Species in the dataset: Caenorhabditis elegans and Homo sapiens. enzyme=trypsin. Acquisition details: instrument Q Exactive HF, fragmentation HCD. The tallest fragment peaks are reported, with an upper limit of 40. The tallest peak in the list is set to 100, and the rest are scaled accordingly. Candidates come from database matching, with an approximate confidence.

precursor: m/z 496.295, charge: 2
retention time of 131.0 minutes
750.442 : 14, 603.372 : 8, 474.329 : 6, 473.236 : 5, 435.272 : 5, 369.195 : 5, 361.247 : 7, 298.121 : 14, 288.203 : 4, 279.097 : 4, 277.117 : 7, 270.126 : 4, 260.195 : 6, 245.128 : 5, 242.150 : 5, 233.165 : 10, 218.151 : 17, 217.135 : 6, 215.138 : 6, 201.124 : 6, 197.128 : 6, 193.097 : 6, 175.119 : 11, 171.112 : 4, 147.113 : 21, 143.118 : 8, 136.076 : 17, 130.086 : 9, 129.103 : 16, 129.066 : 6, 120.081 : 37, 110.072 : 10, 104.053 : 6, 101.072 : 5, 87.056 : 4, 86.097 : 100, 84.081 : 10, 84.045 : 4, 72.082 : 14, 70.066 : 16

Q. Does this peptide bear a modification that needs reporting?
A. No modifications to list.

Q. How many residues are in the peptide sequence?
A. 9 residues.

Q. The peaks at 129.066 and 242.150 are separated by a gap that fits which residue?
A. The difference is 113.084, which corresponds to leucine or isoleucine (L/I), residue mass 113.084.

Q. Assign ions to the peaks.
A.
mz,ion
147.113,y1+ +K
260.195,y2+ +I
361.247,y3+ +T
474.329,y4+ +L
603.372,y5+ +E
750.442,y6+ +F
129.066,b2+ +AG
242.150,b3+ +L
129.103,y1-H2O+
130.086,y1-NH3+
101.072,a2+
143.118,GL-CO internal
171.112,GL internal
197.128,LT-H2O internal
215.138,LT internal
277.117,FE internal
84.045,Imm-E-H2O
84.081,Imm-K-NH3
86.097,Imm-L/I
120.081,Imm-F

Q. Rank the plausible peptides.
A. {"AGLFELTIK": 0.99}

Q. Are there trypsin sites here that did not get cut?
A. Missed sites: 0.

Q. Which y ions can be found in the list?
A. y1, y2, y3, y4, y5 and y6.

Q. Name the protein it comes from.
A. Mediator of RNA polymerase II transcription subunit 21 (CELE_Y49F6C.8, Q9TYJ3, Caenorhabditis elegans), residues 25 to 33.